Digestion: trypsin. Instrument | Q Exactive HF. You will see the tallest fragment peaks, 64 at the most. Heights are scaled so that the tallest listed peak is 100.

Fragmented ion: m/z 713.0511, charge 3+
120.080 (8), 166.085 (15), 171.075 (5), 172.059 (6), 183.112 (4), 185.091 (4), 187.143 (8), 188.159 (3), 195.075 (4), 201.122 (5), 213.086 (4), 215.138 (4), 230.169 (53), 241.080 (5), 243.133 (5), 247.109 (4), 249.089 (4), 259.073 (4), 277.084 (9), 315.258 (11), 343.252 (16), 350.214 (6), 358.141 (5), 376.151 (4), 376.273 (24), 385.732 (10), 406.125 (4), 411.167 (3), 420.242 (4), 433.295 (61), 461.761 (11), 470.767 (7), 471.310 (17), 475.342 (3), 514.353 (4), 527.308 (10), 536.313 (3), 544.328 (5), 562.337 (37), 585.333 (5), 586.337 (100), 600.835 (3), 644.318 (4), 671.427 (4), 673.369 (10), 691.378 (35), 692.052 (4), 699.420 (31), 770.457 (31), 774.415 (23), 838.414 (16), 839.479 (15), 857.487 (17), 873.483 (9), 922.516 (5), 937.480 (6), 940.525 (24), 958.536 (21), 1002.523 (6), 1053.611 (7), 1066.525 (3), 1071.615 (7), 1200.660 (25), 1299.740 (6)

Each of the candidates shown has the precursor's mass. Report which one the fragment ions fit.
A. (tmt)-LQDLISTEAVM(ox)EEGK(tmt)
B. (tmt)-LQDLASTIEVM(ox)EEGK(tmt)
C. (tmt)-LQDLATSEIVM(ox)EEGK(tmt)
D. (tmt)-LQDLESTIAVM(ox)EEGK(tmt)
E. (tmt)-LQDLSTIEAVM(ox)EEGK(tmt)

B, that is, (tmt)-LQDLASTIEVM(ox)EEGK(tmt).

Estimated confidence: 99%
Fragment matches:
TI-CO internal: 187.14
TI internal: 215.14
cleaved tag: 230.17
IE internal: 243.13
VM(ox) internal: 247.11
M(ox)E-CO internal: 249.09
M(ox)E-H2O internal: 259.07
M(ox)E internal: 277.08
a1: 315.26
b1: 343.25
EVM(ox)-H2O internal: 358.14
EVM(ox) internal: 376.15
y1: 376.27
M(ox)EE internal: 406.13
y2: 433.30
b2: 471.31
y3-H2O: 544.33
y3: 562.34
b3: 586.34
a4: 671.43
y4-H2O: 673.37
y4: 691.38
b4: 699.42
b5: 770.46
y5-CH4SO: 774.42
y5: 838.41
b6-H2O: 839.48
b6: 857.49
y6-CH4SO: 873.48
y6: 937.48
b7-H2O: 940.53
b7: 958.54
y7-CH4SO: 1002.52
b8-H2O: 1053.61
y7: 1066.53
b8: 1071.62
b9: 1200.66
b10: 1299.74